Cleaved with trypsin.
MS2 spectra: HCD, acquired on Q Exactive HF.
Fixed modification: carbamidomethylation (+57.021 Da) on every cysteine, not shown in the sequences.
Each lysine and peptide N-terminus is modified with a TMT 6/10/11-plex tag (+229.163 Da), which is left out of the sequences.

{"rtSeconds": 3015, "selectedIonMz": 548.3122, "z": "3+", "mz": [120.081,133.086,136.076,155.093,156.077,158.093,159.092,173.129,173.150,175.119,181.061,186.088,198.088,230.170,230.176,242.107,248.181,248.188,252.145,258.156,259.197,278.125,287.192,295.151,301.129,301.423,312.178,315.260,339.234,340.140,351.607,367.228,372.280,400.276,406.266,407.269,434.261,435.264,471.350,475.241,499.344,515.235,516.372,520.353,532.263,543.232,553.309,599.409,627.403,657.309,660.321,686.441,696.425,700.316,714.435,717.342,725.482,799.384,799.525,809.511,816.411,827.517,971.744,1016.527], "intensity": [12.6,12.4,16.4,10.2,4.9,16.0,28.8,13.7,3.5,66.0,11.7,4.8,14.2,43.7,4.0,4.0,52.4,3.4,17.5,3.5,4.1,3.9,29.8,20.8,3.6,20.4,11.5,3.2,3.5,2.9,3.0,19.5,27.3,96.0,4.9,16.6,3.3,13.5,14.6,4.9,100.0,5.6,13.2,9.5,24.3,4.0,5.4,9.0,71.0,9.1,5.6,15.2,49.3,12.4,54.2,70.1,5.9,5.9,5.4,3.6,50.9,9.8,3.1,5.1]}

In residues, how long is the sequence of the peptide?
13 residues long.

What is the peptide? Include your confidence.
GIVQSIVGQGYHR (secure, 99%)

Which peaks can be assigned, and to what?
136.08 -> Imm-Y, 158.09 -> y1-NH3, 175.12 -> y1, 186.09 -> int GQ, 230.17 -> whole tag, 259.20 -> a1, 287.19 -> b1, 295.15 -> y2-NH3, 301.13 -> int YH, 312.18 -> y2, 372.28 -> a2, 400.28 -> b2, 471.35 -> a3, 475.24 -> y3, 499.34 -> b3, 515.24 -> y4-NH3, 532.26 -> y4, 599.41 -> a4, 627.40 -> b4, 660.32 -> y5, 686.44 -> a5, 696.43 -> b5-H2O, 700.32 -> y6-NH3, 714.44 -> b5, 717.34 -> y6, 799.38 -> y7-NH3, 799.53 -> a6, 809.51 -> b6-H2O, 816.41 -> y7, 827.52 -> b6, 1016.53 -> y9

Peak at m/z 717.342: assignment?
The signal at m/z 717.342 corresponds to y6, namely the last 6 residues (GQGYHR), charge 1+.

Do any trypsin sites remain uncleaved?
The peptide contains none.